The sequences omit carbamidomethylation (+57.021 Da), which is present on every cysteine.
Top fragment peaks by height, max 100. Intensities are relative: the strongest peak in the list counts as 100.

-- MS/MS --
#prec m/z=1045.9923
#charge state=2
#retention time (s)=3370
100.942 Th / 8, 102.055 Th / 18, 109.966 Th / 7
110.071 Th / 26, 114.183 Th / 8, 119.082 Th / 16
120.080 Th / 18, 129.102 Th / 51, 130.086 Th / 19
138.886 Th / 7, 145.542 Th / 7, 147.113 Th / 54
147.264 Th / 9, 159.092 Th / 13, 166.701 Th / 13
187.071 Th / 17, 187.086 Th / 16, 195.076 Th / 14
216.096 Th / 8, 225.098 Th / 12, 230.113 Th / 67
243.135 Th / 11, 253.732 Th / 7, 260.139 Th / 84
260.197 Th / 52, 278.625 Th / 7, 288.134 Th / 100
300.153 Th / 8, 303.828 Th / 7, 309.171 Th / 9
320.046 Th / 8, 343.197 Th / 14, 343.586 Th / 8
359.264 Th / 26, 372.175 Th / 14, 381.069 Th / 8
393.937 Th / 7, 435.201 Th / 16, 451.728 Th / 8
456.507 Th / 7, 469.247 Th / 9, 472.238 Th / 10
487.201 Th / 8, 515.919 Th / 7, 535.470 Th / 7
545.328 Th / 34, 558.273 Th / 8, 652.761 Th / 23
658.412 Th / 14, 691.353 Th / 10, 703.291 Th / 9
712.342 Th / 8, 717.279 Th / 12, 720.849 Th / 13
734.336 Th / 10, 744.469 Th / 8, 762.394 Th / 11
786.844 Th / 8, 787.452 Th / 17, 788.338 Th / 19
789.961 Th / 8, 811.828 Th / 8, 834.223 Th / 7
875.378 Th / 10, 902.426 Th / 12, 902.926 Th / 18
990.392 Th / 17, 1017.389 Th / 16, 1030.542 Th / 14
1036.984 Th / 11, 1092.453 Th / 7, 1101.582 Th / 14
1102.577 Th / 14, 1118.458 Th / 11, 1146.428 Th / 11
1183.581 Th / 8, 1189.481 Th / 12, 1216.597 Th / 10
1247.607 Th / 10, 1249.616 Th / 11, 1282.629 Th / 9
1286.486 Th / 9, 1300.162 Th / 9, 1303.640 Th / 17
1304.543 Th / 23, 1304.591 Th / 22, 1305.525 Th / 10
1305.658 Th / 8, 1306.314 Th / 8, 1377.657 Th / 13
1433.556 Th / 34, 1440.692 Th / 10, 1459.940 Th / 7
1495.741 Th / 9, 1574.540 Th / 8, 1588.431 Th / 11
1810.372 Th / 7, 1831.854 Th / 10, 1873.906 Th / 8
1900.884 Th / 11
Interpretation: TWFTDHSDAGADELGEVIK (99%)
Modified residues: none | Formula: C92H135N23O33 | Mass error: +5.2 ppm | Share of listed intensity explained: 58% | Backbone bonds with an ion: 15 of 18 | Taxon: Homo sapiens | Precursor neutral mass: 2089.970 Da
What each peak is:
147.113  y1 +K
260.197  y2 +I
359.264  y3 +V
545.328  y5 +GE
658.412  y6 +L
787.452  y7 +E
1030.542  y10 +GAD
1101.582  y11 +A
1216.597  y12 +D
1303.640  y13 +S
1440.692  y14 +H
720.849  y14 2+
902.426  y17 2+ +FTD
288.134  b2 +TW
435.201  b3 +F
788.338  b6 +TDH
875.378  b7 +S
990.392  b8 +D
1118.458  b10 +AG
1189.481  b11 +A
652.761  b12 2+ +D
1433.556  b13 +E
717.279  b13 2+
129.102  y1-H2O
130.086  y1-NH3
712.342  y14-NH3 2+
1286.486  b12-H2O
260.139  a2
1036.984  parent-H2O 2+
187.071  DA internal
225.098  HS internal
243.135  EL internal
300.153  ELG internal
102.055  Imm-E
110.071  Imm-H
120.080  Imm-F
159.092  Imm-W
902.926  y17 2+ iso1
1102.577  y11 iso1

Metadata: The specimen is from Homo sapiens. Sample details: clinical group: histologically normal; time: adult; material: lung; extract: basic reversed-phase peptide fractionation; method: basic reversed-phase fractionation, LTQ Orbitrap Velos; fraction: 04. Precursor fragmentation: HCD.